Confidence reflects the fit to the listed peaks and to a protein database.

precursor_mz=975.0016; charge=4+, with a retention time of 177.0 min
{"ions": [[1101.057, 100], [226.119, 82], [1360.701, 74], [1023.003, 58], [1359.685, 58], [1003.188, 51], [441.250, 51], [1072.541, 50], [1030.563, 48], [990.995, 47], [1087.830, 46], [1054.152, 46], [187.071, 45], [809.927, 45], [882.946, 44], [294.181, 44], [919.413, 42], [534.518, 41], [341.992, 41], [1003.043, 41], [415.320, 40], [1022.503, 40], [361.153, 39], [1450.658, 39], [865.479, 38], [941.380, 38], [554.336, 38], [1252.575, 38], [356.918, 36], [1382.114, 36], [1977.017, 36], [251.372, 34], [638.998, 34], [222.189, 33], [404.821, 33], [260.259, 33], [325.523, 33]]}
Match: GVVFDQGRPIGHATVTM(ox)FNVGPQLGGQSFSEIIFFK (prob. 0.60)
Observed mass: 3895.977 Da
Fragment assignments: 294.18 = y2, 441.25 = y3, 554.34 = y4, 809.93 = b16-NH3^2, 865.48 = y7-H2O, 882.95 = b17-H2O^2, 1022.50 = b19^2, 1023.00 = b19^2 iso1, 1030.56 = y8, 1359.69 = y12

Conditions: The origin of the sample is Chlorobaculum tepidum TLS. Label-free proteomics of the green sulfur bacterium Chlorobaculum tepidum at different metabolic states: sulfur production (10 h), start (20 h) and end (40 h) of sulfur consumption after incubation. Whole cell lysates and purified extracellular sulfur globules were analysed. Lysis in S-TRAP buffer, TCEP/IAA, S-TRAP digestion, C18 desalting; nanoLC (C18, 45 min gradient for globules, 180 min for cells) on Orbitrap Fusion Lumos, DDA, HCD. Sample details: material: whole cell lysate; time: 40 hours post incubation. Digest: trypsin. Fragmentation technique: HCD.